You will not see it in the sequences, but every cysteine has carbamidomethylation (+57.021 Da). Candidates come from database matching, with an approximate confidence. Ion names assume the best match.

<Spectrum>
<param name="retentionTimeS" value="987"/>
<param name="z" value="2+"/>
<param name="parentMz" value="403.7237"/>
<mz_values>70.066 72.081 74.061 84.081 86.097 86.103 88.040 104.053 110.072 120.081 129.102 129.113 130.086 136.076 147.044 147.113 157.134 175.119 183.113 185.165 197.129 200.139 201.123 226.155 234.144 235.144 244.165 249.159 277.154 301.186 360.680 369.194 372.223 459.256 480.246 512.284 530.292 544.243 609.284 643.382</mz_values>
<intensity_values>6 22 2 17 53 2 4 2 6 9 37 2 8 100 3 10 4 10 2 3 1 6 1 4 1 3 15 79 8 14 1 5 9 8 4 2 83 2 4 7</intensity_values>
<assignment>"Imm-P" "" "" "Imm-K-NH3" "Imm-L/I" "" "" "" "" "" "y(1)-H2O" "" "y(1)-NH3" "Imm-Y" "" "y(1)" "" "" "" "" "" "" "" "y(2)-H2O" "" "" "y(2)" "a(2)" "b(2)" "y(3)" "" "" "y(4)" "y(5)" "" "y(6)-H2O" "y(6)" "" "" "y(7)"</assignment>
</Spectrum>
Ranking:
  YIASAGPK | 99%
Theoretical neutral mass: 805.4334 Da; Precursor error: -0.7 ppm; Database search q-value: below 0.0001; From protein: Fatty acid synthase (100121447, A0A7M7GC03); Location: 711-718

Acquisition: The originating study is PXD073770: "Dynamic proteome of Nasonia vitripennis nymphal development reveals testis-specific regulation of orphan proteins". The sample under study is from Nasonia vitripennis. Digestion: trypsin. What were the spectra measured on? Q Exactive HF.